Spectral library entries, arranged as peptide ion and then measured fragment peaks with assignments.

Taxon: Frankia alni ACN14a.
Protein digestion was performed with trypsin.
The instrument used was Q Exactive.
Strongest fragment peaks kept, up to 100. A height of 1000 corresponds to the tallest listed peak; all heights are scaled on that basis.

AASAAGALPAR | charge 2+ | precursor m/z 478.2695
70.0658  149 Imm-P
72.0815  450
74.0608  57
84.0450  61
84.0814  127
86.0971  540 Imm-L/I
101.0715  82 internal AG-CO
102.0553  35
110.0717  173
112.0871  69 Imm-R-NH3
115.0870  343 a2
120.0810  39
129.0663  54 internal AG
129.1025  191
129.1127  23 Imm-R
131.0815  185 internal AS-CO
136.0759  51
143.0816  524 b2
143.1181  331
147.1128  57
157.1085  40 y1-H2O
157.1336  20
158.0925  67 y1-NH3
159.0766  309 internal AS
169.0967  87 internal PA
169.1325  30
171.1129  154
171.1488  20
175.1191  406 y1
183.1127  34
185.0919  104
196.1446  35
197.1281  35
200.1034  65 internal AAG
201.1237  67
203.1029  81
212.1031  411 b3-H2O
214.1190  52
214.1552  58
224.1397  35
229.1170  63
230.1136  322 b3
237.1350  21
238.1185  40
240.0977  36
242.1502  33 internal GAL
246.1561  52 y2
255.1449  110
256.1296  54
259.1390  32
269.1245  52
271.1394  41 internal AAGA
272.1712  21
273.1552  41 a4
277.1412  39
283.1398  291 b4-H2O
288.1948  20
294.1709  20
301.1509  160 b4
302.1491  36
302.1890  21
309.1541  42
313.1508  19
319.1715  75
326.1820  231 y3-NH3
327.1687  52
339.2019  41 internal GALP
340.1609  62
343.2090  333 y3
344.2057  51
354.1767  52 b5-H2O
358.1718  21
372.1899  35 b5
388.5604  20
398.2277  121 y9-H2O++
411.1981  38 b6-H2O
429.2087  20 b6
448.2116  64
456.2830  399
456.6105  93
469.3133  31
470.7596  77
501.2682  125
513.8071  41
516.3519  20
527.3295  171 y5
547.2840  73
572.3031  63
576.3106  93
582.3363  246
584.3514  1000 y6
629.3259  21
631.8690  300
655.3885  716 y7
689.4016  36
724.3325  37
726.4282  178 y8
728.3903  36
813.4587  150 y9
870.5065  20
Posterior probability: 0.99